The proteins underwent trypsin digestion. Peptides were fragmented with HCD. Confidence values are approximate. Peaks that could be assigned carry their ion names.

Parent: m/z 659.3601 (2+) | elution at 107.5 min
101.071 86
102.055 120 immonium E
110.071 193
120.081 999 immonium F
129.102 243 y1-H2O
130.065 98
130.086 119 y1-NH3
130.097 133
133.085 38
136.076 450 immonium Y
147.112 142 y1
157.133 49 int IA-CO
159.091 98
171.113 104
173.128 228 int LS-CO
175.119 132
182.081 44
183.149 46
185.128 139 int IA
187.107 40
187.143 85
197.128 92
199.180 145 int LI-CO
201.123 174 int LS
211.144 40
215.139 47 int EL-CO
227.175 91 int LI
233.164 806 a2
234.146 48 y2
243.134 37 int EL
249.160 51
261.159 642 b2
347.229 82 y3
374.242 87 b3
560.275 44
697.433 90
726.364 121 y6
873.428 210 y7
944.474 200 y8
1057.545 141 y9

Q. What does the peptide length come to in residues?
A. The peptide has 11 residues.

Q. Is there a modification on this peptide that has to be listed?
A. Nope.

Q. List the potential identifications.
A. FLIAFSYELSK
Match probability: 99%

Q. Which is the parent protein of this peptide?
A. Histone acetyltransferase KAT8 (KAT8, Q9H7Z6), residues 331 to 341.

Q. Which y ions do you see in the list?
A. y1, y2, y3, y6, y7, y8 and y9.

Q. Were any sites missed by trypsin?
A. It has none.